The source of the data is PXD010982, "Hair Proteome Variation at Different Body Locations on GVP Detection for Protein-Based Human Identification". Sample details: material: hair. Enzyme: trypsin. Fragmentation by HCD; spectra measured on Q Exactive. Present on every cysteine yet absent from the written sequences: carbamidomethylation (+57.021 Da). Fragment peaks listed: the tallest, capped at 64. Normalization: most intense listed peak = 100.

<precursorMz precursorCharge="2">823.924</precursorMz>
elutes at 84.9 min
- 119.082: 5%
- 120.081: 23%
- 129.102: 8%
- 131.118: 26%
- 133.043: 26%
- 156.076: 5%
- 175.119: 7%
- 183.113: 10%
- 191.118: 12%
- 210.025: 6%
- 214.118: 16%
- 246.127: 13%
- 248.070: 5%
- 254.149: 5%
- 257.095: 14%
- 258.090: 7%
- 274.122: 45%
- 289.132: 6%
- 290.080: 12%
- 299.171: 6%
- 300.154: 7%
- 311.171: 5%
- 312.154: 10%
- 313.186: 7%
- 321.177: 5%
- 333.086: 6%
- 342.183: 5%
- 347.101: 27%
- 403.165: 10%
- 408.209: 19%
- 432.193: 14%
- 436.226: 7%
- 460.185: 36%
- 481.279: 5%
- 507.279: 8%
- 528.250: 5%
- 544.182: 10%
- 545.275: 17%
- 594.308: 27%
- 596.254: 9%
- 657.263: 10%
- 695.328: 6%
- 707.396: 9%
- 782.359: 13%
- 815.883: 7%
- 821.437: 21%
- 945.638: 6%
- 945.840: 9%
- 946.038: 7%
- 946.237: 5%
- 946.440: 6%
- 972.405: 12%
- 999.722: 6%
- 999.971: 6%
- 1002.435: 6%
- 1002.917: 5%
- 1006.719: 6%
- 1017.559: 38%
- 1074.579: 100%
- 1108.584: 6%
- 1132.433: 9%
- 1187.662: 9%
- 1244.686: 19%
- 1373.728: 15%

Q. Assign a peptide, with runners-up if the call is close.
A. LCEGIGPVNISVSSSK (confident)

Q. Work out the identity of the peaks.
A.
- y3, 321.177
- y4, 408.209
- y5, 507.279
- y6, 594.308
- y7, 707.396
- y8, 821.437
- y10, 1017.559
- y11, 1074.579
- y12, 1187.662
- y13, 1244.686
- y14, 1373.728
- b2, 274.122
- b3, 403.165
- b4, 460.185
- y1-H2O, 129.102
- a2, 246.127
- a4, 432.193
- int. VN, 214.118
- int. GPV, 254.149
- int. CE, 290.080
- int. EGI, 300.154
- int. PVN, 311.171
- int. CEG, 347.101
- immonium C(cam), 133.043

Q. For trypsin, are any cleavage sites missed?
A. No.